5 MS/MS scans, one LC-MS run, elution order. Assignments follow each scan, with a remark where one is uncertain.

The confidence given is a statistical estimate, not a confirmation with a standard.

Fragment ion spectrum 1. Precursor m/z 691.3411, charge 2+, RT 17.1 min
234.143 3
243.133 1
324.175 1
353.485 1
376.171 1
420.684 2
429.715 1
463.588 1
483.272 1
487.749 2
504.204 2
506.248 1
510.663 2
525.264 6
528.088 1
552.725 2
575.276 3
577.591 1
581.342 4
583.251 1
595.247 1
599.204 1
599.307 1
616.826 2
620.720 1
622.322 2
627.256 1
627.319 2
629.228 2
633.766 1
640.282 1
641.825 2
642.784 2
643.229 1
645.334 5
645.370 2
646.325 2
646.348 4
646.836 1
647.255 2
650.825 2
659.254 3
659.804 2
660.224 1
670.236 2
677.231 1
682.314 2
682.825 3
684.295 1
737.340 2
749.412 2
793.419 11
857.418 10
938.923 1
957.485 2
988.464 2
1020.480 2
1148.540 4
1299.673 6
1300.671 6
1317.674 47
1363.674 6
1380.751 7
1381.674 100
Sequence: RLVEM[+15.9949]PDYQSK
Probability: 90%
Could also be: none
Matched peaks: 1381.674 precursor, 793.419 b7-64, 857.418 b7, 525.264 y4, 645.334 b5, 1148.540 b9, 682.825 precursor-17(2+), 234.143 y2, 1020.480 b8, 737.340 y6, 627.319 b5-18, 640.282 y5

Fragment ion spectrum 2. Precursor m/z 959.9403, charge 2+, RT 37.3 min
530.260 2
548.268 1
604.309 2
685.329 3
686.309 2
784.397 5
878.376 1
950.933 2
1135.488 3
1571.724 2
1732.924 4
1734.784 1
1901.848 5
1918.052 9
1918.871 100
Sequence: SPYTVHVGEAC[+57.0215]NPSLC[+57.0215]K
Probability: 90%
Could also be: none
Matched peaks: 1918.871 precursor, 784.397 b7, 1135.488 y10, 685.329 b6, 604.309 y5, 686.309 y12(2+), 950.933 precursor-18(2+), 530.260 b5-18, 1571.724 y14, 1734.784 y15, 548.268 b5, 878.376 y7

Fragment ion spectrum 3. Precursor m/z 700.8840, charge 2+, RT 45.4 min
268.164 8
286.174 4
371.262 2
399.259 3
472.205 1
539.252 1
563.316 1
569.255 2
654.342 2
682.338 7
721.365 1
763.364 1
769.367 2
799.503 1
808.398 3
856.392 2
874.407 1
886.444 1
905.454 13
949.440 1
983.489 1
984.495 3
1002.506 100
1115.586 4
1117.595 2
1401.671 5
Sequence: VSVLPPSSAEISSK
Probability: 90%
Could also be: none
Matched peaks: 1002.506 y10, 905.454 y9, 268.164 b3-18, 286.174 b3, 1115.586 y11, 399.259 b4, 808.398 y8, 984.495 y10-18, 569.255 internal-PPSSAE, 371.262 a4, 721.365 y7

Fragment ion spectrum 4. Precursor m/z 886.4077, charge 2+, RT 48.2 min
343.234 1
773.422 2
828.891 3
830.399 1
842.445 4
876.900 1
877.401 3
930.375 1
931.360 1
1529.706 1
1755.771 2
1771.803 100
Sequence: DQGWDGRDPLC[+57.0215]EPVK
Probability: 60%
Could also be: none
Matched peaks: 1771.803 precursor, 842.445 y7, 828.891 y14(2+), 877.401 precursor-18(2+), 930.375 b8, 343.234 y3

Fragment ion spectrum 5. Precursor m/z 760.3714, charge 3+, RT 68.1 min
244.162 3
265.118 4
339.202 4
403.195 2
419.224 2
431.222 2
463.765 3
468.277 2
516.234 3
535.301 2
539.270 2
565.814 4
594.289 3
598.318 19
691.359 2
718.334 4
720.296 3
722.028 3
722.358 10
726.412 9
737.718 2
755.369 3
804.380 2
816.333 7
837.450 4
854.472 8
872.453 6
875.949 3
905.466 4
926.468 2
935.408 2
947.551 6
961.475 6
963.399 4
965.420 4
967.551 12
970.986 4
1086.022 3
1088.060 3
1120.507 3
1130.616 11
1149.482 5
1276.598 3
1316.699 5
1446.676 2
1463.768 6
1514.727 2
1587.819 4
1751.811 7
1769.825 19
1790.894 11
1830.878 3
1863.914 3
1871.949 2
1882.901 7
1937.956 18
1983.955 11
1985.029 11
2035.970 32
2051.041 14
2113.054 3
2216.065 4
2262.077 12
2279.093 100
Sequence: WSGGEEGLFWYLQKPGEAPK
Probability: 90%
Could also be: none
Matched peaks: 2279.093 precursor, 2035.970 b18, 598.318 y6, 967.551 y9, 1130.616 y10, 726.412 y7, 854.472 y8, 1463.768 y12, 1316.699 y11, 1149.482 b10, 565.814 y10(2+), 837.450 y8-17, 244.162 y2, 419.224 y8-17(2+)

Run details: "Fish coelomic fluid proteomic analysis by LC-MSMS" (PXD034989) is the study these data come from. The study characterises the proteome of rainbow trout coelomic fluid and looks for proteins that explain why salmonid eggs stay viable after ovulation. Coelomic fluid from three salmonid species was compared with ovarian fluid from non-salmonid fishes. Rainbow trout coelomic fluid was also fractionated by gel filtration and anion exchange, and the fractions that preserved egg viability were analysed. Proteins were subjected to digestion with trypsin. Spectrometer: timsTOF Pro.